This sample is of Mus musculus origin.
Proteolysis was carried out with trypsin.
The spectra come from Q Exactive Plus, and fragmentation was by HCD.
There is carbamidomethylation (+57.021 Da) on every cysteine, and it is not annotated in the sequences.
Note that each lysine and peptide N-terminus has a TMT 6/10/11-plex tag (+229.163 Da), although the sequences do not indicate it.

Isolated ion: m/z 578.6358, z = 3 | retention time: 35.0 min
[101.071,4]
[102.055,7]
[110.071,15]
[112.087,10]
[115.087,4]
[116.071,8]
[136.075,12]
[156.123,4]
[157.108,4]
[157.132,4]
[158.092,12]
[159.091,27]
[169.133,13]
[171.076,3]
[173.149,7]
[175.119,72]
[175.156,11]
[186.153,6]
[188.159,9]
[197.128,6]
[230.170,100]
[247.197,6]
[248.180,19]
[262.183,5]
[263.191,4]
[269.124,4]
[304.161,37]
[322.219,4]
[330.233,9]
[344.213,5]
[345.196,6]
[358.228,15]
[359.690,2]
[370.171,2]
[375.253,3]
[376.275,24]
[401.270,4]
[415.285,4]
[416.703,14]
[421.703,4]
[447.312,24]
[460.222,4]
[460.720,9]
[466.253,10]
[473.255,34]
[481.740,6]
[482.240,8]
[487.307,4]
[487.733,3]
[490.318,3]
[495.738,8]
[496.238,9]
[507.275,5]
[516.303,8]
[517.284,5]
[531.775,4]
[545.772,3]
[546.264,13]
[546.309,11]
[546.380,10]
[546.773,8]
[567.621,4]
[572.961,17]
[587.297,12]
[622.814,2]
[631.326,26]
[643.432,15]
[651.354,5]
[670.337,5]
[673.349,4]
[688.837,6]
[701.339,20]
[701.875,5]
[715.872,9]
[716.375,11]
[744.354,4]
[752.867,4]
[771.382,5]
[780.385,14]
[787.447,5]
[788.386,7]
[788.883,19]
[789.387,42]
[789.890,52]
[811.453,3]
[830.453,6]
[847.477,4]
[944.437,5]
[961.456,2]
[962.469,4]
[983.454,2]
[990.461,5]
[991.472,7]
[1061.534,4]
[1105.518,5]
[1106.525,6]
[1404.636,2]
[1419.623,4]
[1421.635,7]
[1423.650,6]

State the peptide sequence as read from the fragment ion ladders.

The 3+ precursor ion, m/z 578.6358, has neutral mass 1732.886 Da.

The y ladder begins at 19.018 (water plus a proton) and is read from the C-terminus:
y1 175.119: +156.101 = R
y2 304.161: +129.042 = E
y 847.477: +543.316 = an unassigned stretch
From the final y ion to the whole peptide (MH+): 886.42 = an unassigned stretch

b series read N-terminus first; origin at a proton (1.007):
b1 358.228: +357.221 = Q with the terminal +229.16
b2 473.255: +115.027 = D
b3 587.297: +114.042 = N
b4 701.339: +114.042 = N
b6 944.437: +243.098 = possibly D + Q, or E + N, or G + W

Given the precursor mass, the b ion at 701.339 and the y ion at 847.477 break bonds that are 186.08 apart: W
Given the precursor mass, the b ion at 944.437 and the y ion at 847.477 break bonds that are 57.01 apart: G
Given the precursor mass, the b ion at 944.437 and the y ion at 304.161 break bonds that are 486.30 apart: possibly E + K(+229.16)

Combined: QDNNWG<gap 486.30>ER. These steps give only the mass of each gap.

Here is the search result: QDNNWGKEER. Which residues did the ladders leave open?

486.30 Da is K[+229.1629]E, whose residues add up to 486.300.
Whole peptide: calculated 1732.890 Da, measured 1732.886.

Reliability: secure, 99%
What each peak is: imm. Q at 101.071 | imm. E at 102.055 | imm. R-NH3 at 112.087 | y1-H2O at 157.108 | y1-NH3 at 158.092 | imm. W at 159.091 | y1 at 175.119 | tag ion at 230.170 | y2 at 304.161 | a1 at 330.233 | b1 at 358.228 | b2 at 473.255 | y6^2 at 517.284 | prec-NH3^3 at 572.961 | b3 at 587.297 | y8-NH3^2 at 622.814 | y8^2 at 631.326 | b7^2 at 651.354 | a4 at 673.349 | y9^2 at 688.837 | b4 at 701.339 | b8^2 at 715.872 | b8^2+i at 716.375 | b9-H2O^2 at 771.382 | y5-NH3 at 830.453 | y5 at 847.477 | b6 at 944.437